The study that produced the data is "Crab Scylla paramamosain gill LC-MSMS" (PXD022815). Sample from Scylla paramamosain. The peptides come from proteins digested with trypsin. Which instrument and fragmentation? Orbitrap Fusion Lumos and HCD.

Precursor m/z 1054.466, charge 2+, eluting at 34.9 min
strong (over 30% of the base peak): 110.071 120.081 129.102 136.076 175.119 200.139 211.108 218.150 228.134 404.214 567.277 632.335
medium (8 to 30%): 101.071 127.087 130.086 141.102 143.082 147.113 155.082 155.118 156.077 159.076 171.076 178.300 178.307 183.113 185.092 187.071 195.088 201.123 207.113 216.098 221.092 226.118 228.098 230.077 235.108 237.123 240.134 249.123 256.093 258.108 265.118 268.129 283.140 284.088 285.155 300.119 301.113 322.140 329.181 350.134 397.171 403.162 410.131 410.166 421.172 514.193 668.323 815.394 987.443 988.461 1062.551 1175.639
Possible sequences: {"NLGNDGTFSSQGDFTYGEAK": "90%"}
Cleavages seen: 9 of 19; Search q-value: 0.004; Observed mass: 2106.917 Da; Termini: one end was not made by the enzyme
Marked peaks:
200.139 a2
120.081 Imm-F
218.150 y2
228.134 b2
404.214 y4
129.102 y1-H2O
567.277 y5
136.076 Imm-Y
211.108 b2-NH3
147.113 y1
187.071 int(GE)
329.181 y3-H2O
668.323 y6
237.123 int(TY-CO)
350.134 int(YGE)
130.086 y1-NH3
268.129 b3-NH3
815.394 y7
216.098 int(SQ)
301.113 int(QGD)
421.172 int(DGTF)
159.076 int(GT)
285.155 b3
207.113 int(FS-CO)
235.108 int(FS)
221.092 int(YG)
201.123 y2-NH3
258.108 int(GEA)
265.118 int(TY)
230.077 int(ND)
322.140 int(FSS)
249.123 int(TF)
987.443 y9
101.071 Imm-Q